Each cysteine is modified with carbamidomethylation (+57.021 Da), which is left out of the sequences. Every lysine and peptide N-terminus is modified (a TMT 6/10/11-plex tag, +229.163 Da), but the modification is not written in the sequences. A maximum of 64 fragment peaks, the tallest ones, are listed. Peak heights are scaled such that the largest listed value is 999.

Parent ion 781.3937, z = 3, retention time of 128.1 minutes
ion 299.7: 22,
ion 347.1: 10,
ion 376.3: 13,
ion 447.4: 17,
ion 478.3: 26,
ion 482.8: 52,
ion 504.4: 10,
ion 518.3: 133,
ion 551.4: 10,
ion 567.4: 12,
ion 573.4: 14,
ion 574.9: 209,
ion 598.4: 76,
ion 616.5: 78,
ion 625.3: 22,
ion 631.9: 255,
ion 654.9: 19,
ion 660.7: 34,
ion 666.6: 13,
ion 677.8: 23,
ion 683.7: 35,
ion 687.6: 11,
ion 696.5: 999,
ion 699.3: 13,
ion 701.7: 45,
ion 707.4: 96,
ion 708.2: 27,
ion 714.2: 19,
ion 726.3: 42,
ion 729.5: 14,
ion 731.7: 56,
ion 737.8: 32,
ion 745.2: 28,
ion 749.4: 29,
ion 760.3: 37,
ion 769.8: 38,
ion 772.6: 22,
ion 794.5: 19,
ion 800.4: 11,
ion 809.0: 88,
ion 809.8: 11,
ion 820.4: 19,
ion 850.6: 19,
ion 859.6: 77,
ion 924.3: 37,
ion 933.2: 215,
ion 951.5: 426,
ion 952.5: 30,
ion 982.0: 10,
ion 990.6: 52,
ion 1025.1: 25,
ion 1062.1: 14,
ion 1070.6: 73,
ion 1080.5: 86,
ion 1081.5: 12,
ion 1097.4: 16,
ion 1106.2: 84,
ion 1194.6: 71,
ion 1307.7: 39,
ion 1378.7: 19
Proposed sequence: RPDPPTAALNEPQTFDCAL
Confidence: confident
Also possible: -
PTMs: only the fixed ones
Elemental formula: C99[13C]4H161N26[15N]O33S
Calculated mass: 2341.1575 Da
Backbone bonds with an ion: 13 of 18
From protein: Calcipressin-3 (RCAN3, Q9UKA8)
Taxon: Homo sapiens
Ion assignments: 478.3 y4, 625.3 y5, 726.3 y6, 951.5 y8, 1080.5 y9, 1194.6 y10, 1307.7 y11, 1378.7 y12, 598.4 b3, 299.7 b3^2, 482.8 b7^2, 518.3 b8^2, 574.9 b9^2, 631.9 b10^2, 696.5 b11^2, 745.2 b12^2, 809.0 b13^2, 859.6 b14^2, 933.2 b15^2, 990.6 b16^2, 1070.6 b17^2, 1106.2 b18^2, 952.5 y8 13C, 1081.5 y9 13C

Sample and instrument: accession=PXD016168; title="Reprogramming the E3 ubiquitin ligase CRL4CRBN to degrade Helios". The material is from Homo sapiens. Recorded for this sample: run type: fraction series; strain: Jurkat; material: cells; health: T-cell acute lymphoblastic leukemia cell line; time: 4 hours; tmt channels: vehicle (DMSO) x3, ALV1 1 µM, ALV2 1 µM; fraction: 15. Digested with trypsin. Recorded with CID fragmentation (instrument: Orbitrap Fusion Lumos). Low-resolution MS/MS; allow 0.5 m/z on fragment masses.